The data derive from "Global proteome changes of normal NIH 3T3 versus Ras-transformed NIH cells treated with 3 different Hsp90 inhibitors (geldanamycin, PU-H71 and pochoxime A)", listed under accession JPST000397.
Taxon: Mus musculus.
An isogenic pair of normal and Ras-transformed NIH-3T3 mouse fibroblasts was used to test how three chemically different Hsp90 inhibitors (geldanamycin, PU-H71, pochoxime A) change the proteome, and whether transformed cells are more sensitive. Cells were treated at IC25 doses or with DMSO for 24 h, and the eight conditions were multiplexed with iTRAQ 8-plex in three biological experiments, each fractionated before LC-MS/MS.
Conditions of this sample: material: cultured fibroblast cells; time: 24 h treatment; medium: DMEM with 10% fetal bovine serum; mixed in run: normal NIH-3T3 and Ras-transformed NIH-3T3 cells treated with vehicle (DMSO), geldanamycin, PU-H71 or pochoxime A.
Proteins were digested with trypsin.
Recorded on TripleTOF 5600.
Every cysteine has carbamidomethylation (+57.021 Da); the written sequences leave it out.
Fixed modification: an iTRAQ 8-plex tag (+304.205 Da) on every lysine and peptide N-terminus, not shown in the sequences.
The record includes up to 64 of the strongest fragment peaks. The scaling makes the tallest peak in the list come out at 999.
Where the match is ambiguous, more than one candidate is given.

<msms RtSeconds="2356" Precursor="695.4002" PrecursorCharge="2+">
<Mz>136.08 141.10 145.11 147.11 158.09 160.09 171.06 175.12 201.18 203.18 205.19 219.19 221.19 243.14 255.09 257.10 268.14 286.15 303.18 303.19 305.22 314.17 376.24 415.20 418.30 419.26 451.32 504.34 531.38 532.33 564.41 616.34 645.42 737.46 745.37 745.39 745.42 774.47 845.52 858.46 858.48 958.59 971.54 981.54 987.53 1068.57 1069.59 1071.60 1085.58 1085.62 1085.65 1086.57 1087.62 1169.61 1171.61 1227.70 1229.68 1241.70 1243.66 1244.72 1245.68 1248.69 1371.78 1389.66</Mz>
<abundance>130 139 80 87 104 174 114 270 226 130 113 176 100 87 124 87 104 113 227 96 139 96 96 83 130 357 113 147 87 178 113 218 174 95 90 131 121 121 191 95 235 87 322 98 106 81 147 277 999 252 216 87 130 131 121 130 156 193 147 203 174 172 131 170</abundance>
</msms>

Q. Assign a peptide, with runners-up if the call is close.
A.
1) NLLEALEQR (secure, 99%)

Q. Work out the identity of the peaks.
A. b1 419.26 | y8 971.54 | y1 175.12 | y2 303.18 | y5 616.34 | b2 532.33 | b3 645.42 | a2 504.34 | y6 745.39 | b7 1087.62 | b4 774.47 | y2-NH3 286.15 | y1-NH3 158.09 | y7 858.46 | b6 958.59 | y3-NH3 415.20

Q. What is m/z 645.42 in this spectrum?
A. The ion b3 gives the peak at m/z 645.42; it corresponds to the first 3 residues (NLL), charge 1+.

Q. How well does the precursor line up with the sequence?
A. m/z calculated: 695.4038. Resulting error: -5.2 ppm.

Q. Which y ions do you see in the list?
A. y1, y2, y5, y6, y7 and y8.

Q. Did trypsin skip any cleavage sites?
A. Zero missed sites.